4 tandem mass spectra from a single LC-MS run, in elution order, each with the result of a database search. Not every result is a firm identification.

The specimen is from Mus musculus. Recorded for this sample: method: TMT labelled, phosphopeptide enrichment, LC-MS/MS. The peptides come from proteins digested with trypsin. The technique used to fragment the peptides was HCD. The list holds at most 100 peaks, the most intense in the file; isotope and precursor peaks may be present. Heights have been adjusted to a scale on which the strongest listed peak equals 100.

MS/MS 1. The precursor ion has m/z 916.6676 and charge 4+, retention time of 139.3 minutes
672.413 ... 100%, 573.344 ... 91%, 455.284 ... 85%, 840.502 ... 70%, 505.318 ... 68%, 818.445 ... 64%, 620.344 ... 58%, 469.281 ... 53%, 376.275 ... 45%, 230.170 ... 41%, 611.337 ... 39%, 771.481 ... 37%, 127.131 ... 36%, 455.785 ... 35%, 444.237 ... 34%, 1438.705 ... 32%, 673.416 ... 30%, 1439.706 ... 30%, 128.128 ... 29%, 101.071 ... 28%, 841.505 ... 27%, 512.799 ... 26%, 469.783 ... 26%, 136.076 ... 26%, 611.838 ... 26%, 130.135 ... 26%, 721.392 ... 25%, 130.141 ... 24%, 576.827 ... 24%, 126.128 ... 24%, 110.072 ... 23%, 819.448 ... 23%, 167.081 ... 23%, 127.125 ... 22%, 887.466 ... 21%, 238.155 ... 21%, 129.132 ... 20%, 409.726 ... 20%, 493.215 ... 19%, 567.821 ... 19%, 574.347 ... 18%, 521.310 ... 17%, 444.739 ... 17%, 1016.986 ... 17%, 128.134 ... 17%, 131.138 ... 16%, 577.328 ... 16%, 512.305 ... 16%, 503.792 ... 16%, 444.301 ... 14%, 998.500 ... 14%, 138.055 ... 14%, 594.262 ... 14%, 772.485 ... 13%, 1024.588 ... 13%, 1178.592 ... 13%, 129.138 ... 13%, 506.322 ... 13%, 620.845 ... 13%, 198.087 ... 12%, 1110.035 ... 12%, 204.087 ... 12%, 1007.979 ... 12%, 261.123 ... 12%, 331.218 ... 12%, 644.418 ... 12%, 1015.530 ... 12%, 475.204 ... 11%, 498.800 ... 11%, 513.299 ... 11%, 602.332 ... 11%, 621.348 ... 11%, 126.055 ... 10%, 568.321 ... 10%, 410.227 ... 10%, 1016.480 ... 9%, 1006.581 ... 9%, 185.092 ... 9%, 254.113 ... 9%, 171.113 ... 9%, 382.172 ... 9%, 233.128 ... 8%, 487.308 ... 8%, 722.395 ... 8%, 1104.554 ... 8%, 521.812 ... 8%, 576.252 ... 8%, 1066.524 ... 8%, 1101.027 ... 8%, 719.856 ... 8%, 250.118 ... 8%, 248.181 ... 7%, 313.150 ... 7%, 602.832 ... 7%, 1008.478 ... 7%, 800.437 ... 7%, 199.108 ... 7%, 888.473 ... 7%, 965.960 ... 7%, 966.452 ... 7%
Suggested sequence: (tmt)-TLEVVS(ph)PSQS(ph)VTGSAGHTPYYQS(ph)PTDEK(tmt)
Match probability: 95%
Modified residues: a TMT 6/10/11-plex tag on the N-terminus, phosphorylation on S6, phosphorylation on S10, phosphorylation on S23 and a TMT 6/10/11-plex tag on K28; Cleavages seen: 10 of 27; Protein match: Microtubule-associated protein 1B (Map1b, P14873)
Fragment assignments:
m/z 101.071: imm. Q
m/z 110.072: imm. H
m/z 126.128: tag reporter
m/z 127.125: tag reporter
m/z 127.131: tag reporter
m/z 128.128: tag reporter
m/z 128.134: tag reporter
m/z 129.132: tag reporter
m/z 129.138: tag reporter
m/z 130.135: tag reporter
m/z 130.141: tag reporter
m/z 131.138: tag reporter
m/z 136.076: imm. Y
m/z 167.081: int(PS-H2O)
m/z 171.113: int(TP-CO)
m/z 185.092: int(PS)
m/z 199.108: int(TP)
m/z 230.170: cleaved tag
m/z 233.128: int(PY-CO)
m/z 261.123: int(PY)
m/z 313.150: int(PSQ)
m/z 331.218: b1
m/z 376.275: y1
m/z 409.726: y5^2+
m/z 410.227: y5^2+ iso1
m/z 444.237: y6-H3PO4^2+
m/z 444.301: b2
m/z 444.739: y6-H3PO4^2+ iso1
m/z 487.308: y2-H2O
m/z 505.318: y2
m/z 506.322: y2 iso1
m/z 573.344: b3
m/z 574.347: b3 iso1
m/z 602.332: y3-H2O
m/z 620.344: y3
m/z 621.348: y3 iso1
m/z 644.418: a4
m/z 672.413: b4
m/z 673.416: b4 iso1
m/z 719.856: y10-H3PO4^2+
m/z 721.392: y4
m/z 722.395: y4 iso1
m/z 771.481: b5
m/z 772.485: b5 iso1
m/z 800.437: y5-H2O
m/z 818.445: y5
m/z 819.448: y5 iso1
m/z 840.502: b6-H3PO4
m/z 841.505: b6-H3PO4 iso1
m/z 887.466: y6-H3PO4
m/z 888.473: y6-H3PO4 iso1
m/z 1015.530: y7-H3PO4
m/z 1024.588: b8-H3PO4
m/z 1104.554: b8-H2O
m/z 1178.592: y8-H3PO4
m/z 1438.705: y10-H3PO4
m/z 1439.706: y10-H3PO4 iso1

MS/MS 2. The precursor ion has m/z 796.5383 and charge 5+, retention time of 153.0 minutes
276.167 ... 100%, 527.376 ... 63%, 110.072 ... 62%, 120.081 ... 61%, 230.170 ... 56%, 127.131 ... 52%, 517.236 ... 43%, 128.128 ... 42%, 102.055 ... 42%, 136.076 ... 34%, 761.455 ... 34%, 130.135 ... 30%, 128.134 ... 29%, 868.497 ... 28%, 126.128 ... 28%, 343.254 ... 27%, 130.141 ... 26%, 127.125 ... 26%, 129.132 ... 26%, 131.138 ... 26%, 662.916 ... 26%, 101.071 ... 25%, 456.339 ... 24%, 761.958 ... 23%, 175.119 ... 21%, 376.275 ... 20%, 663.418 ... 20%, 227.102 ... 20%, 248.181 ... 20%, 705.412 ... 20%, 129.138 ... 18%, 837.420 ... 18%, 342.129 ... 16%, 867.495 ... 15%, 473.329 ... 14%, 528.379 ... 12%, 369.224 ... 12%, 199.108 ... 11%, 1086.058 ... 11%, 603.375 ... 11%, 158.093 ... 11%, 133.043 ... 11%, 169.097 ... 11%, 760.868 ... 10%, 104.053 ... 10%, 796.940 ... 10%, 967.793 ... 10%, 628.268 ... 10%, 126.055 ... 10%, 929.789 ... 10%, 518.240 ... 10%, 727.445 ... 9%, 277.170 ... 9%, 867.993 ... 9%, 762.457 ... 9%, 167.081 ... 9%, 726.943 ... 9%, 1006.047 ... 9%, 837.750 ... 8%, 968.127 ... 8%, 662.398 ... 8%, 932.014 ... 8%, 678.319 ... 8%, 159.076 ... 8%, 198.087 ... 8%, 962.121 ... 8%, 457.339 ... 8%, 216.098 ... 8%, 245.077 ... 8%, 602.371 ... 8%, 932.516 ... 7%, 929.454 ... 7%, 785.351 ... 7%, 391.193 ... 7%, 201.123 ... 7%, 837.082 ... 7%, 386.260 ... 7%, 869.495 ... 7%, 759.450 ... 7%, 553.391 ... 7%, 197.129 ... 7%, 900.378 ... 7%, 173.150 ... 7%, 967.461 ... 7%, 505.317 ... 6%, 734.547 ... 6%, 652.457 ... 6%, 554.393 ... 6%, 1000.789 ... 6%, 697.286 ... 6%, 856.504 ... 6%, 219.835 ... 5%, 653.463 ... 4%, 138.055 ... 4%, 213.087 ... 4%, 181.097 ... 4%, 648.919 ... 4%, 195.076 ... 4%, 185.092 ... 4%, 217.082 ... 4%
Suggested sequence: (tmt)-LLAPEDVK(tmt)QS(ph)PDEFC(cam)HS(ph)DFEDASQGS(ph)DTR
Match probability: 90%
Lower-ranked matches: (tmt)-LLAPEDVK(tmt)QS(ph)PDEFC(cam)HSDFEDAS(ph)QGS(ph)DTR, probability 10%
Too few site-determining ions to place the modification firmly.
Modified residues: a TMT 6/10/11-plex tag on the N-terminus, a TMT 6/10/11-plex tag on K8, phosphorylation on S10, carbamidomethylation on C15, phosphorylation on S17 and phosphorylation on S26; Cleavages seen: 9 of 28; Protein match: BTB/POZ domain-containing protein KCTD16 (Kctd16, Q5DTY9)
Fragment assignments (best match):
m/z 101.071: imm. Q
m/z 102.055: imm. E
m/z 110.072: imm. H
m/z 120.081: imm. F
m/z 126.128: tag reporter
m/z 127.125: tag reporter
m/z 127.131: tag reporter
m/z 128.128: tag reporter
m/z 128.134: tag reporter
m/z 129.132: tag reporter
m/z 129.138: tag reporter
m/z 130.135: tag reporter
m/z 130.141: tag reporter
m/z 131.138: tag reporter
m/z 133.043: imm. C(cam)
m/z 158.093: y1-NH3
m/z 159.076: int(AS)
m/z 169.097: int(AP)
m/z 175.119: y1
m/z 185.092: int(PD-CO)
m/z 198.087: int(SQ-H2O)
m/z 199.108: int(PE-CO)
m/z 213.087: int(PD)
m/z 216.098: int(SQ)
m/z 217.082: int(DT)
m/z 227.102: int(PE)
m/z 230.170: cleaved tag
m/z 245.077: int(ED)
m/z 276.167: y2
m/z 277.170: y2 iso1
m/z 342.129: int(PED)
m/z 343.254: b1
m/z 391.193: y3
m/z 456.339: b2
m/z 457.339: b2 iso1
m/z 517.236: y5-H3PO4
m/z 518.240: y5-H3PO4 iso1
m/z 527.376: b3
m/z 528.379: b3 iso1
m/z 662.916: b8^2+
m/z 663.418: b8^2+ iso1
m/z 726.943: b9^2+
m/z 727.445: b9^2+ iso1
m/z 761.455: b10-H3PO4^2+
m/z 761.958: b10-H3PO4^2+ iso1
m/z 762.457: b10-H3PO4^2+ iso2
m/z 867.495: b12-H3PO4^2+
m/z 867.993: b12-H3PO4^2+ iso1
m/z 868.497: b6
m/z 869.495: b6 iso1
m/z 932.014: b13-H3PO4^2+
m/z 932.516: b13-H3PO4^2+ iso1

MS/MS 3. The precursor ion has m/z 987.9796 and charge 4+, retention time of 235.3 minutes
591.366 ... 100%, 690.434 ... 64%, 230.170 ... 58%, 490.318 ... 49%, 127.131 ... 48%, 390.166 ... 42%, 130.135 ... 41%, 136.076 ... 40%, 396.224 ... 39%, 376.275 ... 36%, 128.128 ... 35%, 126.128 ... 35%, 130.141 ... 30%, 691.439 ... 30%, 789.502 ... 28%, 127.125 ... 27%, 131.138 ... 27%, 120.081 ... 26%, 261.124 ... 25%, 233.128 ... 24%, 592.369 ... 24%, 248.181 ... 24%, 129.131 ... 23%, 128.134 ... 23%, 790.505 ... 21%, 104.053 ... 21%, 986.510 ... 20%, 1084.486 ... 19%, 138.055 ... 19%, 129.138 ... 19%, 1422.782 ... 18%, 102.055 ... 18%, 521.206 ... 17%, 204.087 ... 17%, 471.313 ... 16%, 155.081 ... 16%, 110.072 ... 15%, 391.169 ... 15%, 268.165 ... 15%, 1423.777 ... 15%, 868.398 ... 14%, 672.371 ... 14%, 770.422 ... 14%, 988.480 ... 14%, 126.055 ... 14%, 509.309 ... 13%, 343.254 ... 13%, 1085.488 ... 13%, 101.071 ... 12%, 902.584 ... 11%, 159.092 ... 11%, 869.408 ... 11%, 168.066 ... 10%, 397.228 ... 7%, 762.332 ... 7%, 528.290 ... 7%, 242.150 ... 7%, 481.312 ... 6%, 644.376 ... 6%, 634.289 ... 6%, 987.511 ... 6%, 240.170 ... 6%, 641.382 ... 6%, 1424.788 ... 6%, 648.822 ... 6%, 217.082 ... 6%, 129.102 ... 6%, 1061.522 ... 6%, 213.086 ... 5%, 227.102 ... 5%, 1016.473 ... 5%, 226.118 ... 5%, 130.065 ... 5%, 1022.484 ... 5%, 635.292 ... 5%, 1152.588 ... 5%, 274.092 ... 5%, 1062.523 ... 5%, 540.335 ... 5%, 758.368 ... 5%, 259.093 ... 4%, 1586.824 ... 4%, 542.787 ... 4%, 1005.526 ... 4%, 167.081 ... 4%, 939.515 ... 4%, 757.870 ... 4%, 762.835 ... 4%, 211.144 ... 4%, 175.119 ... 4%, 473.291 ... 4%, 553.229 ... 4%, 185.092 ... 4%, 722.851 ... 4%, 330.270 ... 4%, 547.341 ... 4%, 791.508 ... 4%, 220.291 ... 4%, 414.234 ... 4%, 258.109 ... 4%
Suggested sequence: (tmt)-LQS(ph)TEFS(ph)PSGSEAGSPGLQIYPYEMLVVTNK(tmt) at M+1
Match probability: 60%
Lower-ranked matches: (tmt)-LQST(ph)EFS(ph)PSGSEAGSPGLQIYPYEMLVVTNK(tmt) at M+1, probability 15%; another sequence or form, probability 25%
Too few site-determining ions to place the modification firmly.
Fragment assignments (best match):
m/z 101.071: imm. Q
m/z 102.055: imm. E
m/z 104.053: imm. M
m/z 120.081: imm. F
m/z 126.128: tag reporter
m/z 127.125: tag reporter
m/z 127.131: tag reporter
m/z 128.128: tag reporter
m/z 128.134: tag reporter
m/z 129.131: tag reporter
m/z 129.138: tag reporter
m/z 130.135: tag reporter
m/z 130.141: tag reporter
m/z 131.138: tag reporter
m/z 136.076: imm. Y
m/z 155.081: int(PG)
m/z 167.081: int(PS-H2O)
m/z 185.092: int(PS)
m/z 217.082: int(SE)
m/z 230.170: cleaved tag
m/z 233.128: int(YP-CO)
m/z 242.150: int(LQ)
m/z 258.109: int(EAG)
m/z 261.124: int(YP)
m/z 268.165: int(PGL)
m/z 343.254: b1
m/z 376.275: y1
m/z 390.166: int(PYE)
m/z 391.169: int(PYE) iso1
m/z 396.224: int(PGLQ)
m/z 397.228: int(PGLQ) iso1
m/z 414.234: int(VVTN)
m/z 471.313: b2
m/z 473.291: y2-NH3
m/z 490.318: y2
m/z 509.309: int(PGLQI)
m/z 521.206: int(PYEM)
m/z 540.335: b3-H3PO4
m/z 553.229: int(YPYE)
m/z 591.366: y3
m/z 592.369: y3 iso1
m/z 634.289: int(PYEML)
m/z 635.292: int(PYEML) iso1
m/z 641.382: b4-H3PO4
m/z 672.371: int(PGLQIY)
m/z 690.434: y4
m/z 691.439: y4 iso1
m/z 770.422: b5-H3PO4
m/z 789.502: y5
m/z 790.505: y5 iso1
m/z 791.508: y5 iso2
m/z 868.398: b5
m/z 869.408: b5 iso1
m/z 902.584: y6
m/z 1084.486: b7-H3PO4
m/z 1085.488: b7-H3PO4 iso1
m/z 1422.782: y10
m/z 1423.777: y10 iso1
m/z 1424.788: y10 iso2

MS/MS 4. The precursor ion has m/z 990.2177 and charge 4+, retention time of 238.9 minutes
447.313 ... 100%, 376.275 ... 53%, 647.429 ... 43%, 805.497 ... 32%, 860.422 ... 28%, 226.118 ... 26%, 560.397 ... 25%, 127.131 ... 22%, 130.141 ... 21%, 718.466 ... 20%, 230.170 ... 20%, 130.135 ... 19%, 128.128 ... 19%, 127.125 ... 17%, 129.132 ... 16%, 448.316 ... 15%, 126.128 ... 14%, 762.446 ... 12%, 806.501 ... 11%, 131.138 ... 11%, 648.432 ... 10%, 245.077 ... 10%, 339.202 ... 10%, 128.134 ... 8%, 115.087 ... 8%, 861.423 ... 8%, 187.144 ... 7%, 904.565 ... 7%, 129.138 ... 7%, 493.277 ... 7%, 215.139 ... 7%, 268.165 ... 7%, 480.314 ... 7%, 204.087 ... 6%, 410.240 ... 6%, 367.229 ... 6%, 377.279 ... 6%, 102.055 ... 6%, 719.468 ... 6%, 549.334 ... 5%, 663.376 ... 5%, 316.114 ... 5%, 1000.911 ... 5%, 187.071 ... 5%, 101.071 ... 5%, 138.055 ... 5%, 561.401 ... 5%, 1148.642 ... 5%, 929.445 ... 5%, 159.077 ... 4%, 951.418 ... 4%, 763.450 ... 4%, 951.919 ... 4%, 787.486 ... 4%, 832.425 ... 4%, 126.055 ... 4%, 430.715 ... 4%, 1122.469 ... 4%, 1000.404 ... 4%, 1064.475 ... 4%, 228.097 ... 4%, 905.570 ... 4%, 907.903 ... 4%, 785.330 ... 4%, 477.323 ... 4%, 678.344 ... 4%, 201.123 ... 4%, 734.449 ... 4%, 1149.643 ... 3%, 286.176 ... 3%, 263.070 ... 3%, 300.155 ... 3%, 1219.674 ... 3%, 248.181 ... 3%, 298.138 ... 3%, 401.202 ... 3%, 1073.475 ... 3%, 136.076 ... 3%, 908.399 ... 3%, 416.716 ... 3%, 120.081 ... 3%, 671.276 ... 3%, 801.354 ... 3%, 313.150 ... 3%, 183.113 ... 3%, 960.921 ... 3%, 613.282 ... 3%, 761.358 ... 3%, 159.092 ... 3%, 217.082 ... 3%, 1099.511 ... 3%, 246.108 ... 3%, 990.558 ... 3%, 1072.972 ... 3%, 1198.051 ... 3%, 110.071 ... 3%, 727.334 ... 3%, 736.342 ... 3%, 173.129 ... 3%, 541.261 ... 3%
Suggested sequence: (tmt)-HLS(ph)NVSS(ph)TGS(ph)IDM(ox)VDSPQLATLADEVSASLAK(tmt)
Match probability: 40%
Lower-ranked matches: (tmt)-HLS(ph)NVSS(ph)T(ph)GSIDM(ox)VDSPQLATLADEVSASLAK(tmt), probability 35%; (tmt)-HLS(ph)NVSST(ph)GS(ph)IDM(ox)VDSPQLATLADEVSASLAK(tmt), probability 15%; another sequence or form, probability 10%
Too few site-determining ions to place the modification firmly.
Protein match: Microtubule-associated protein tau (Mapt, P10637)
Fragment assignments (best match):
m/z 101.071: imm. Q
m/z 102.055: imm. E
m/z 110.071: imm. H
m/z 126.128: tag reporter
m/z 127.125: tag reporter
m/z 127.131: tag reporter
m/z 128.128: tag reporter
m/z 128.134: tag reporter
m/z 129.132: tag reporter
m/z 129.138: tag reporter
m/z 130.135: tag reporter
m/z 130.141: tag reporter
m/z 131.138: tag reporter
m/z 159.077: int(TG)
m/z 173.129: int(SL-CO)
m/z 183.113: int(SL-H2O)
m/z 187.071: int(AD)
m/z 187.144: int(TL-CO)
m/z 201.123: int(SL)
m/z 215.139: int(TL)
m/z 217.082: int(DE-CO)
m/z 226.118: int(PQ)
m/z 228.097: int(SAS-H2O)
m/z 230.170: cleaved tag
m/z 245.077: int(DE)
m/z 246.108: int(SAS)
m/z 263.070: int(DM(ox))
m/z 268.165: int(LAT-H2O)
m/z 286.176: int(LAT)
m/z 300.155: int(LAD)
m/z 313.150: int(SPQ)
m/z 316.114: int(ADE)
m/z 339.202: int(PQL)
m/z 367.229: b1
m/z 376.275: y1
m/z 377.279: y1 iso1
m/z 401.202: int(TLAD)
m/z 410.240: int(PQLA)
m/z 430.715: b5^2+
m/z 447.313: y2
m/z 448.316: y2 iso1
m/z 480.314: b2
m/z 549.334: b3-H3PO4
m/z 560.397: y3
m/z 561.401: y3 iso1
m/z 647.429: y4
m/z 648.432: y4 iso1
m/z 663.376: b4-H3PO4
m/z 671.276: b10-H3PO4^2+
m/z 718.466: y5
m/z 719.468: y5 iso1
m/z 761.358: b4
m/z 762.446: b5-H3PO4
m/z 763.450: b5-H3PO4 iso1
m/z 785.330: b12-H3PO4^2+
m/z 787.486: y6-H2O
m/z 805.497: y6
m/z 806.501: y6 iso1
m/z 832.425: a5
m/z 860.422: b5
m/z 861.423: b5 iso1
m/z 904.565: y7
m/z 905.570: y7 iso1
m/z 929.445: b6-H2O
m/z 1148.642: y9
m/z 1149.643: y9 iso1
m/z 1219.674: y10